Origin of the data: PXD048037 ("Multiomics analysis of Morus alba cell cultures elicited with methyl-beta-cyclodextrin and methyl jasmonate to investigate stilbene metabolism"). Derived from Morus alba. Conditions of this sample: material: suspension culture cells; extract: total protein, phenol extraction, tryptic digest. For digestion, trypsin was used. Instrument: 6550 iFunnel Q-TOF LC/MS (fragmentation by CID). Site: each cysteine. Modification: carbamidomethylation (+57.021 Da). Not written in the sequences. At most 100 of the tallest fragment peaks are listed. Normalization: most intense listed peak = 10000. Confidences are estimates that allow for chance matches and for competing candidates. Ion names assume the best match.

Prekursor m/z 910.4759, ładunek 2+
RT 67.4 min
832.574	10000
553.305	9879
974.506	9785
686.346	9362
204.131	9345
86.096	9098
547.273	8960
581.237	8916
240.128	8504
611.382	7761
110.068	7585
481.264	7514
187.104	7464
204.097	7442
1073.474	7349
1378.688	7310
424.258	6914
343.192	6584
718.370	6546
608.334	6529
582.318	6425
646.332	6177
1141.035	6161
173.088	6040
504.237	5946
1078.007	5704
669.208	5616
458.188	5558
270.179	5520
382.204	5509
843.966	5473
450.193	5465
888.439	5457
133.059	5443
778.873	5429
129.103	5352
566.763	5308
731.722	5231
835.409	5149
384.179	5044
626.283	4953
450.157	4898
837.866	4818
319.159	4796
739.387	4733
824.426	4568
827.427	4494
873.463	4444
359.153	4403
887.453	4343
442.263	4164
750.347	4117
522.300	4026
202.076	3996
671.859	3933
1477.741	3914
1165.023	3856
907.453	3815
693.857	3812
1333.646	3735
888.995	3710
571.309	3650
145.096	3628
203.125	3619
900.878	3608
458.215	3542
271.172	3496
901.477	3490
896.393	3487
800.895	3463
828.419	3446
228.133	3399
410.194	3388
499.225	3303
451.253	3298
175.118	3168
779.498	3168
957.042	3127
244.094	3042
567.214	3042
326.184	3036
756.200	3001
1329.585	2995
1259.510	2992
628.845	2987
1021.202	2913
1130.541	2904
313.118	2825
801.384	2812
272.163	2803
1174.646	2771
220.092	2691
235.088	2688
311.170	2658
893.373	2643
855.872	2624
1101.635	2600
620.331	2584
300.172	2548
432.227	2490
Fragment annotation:
mz,ion
204.131,y2
319.159,y3
547.273,y5
646.332,y6
873.463,y8
974.506,y9
1378.688,y12
1477.741,y13
739.387,y13++
824.426,y15++
173.088,b2
343.192,b4
442.263,b5
571.309,b6
718.370,b7
129.103,y1-H2O
187.104,y2-NH3
424.258,b5-H2O
553.305,b6-H2O
828.419,b8-H2O
145.096,a2
901.477,parent-H2O++
270.179,int IGV
86.096,imm(L/I)
Peptide: ATIGVEFQTQVVDIDGK (confidence 99%)
PTMs: none
Monoisotopic mass: 1818.9363 Da
Error: +0.5 ppm
Backbone bonds with an ion: 11 of 16
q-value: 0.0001
Source protein: Ras-related protein RABA5c (L484_015836, W9RDQ1)
Protein positions: 42-58
Precursor neutral mass: 1818.937 Da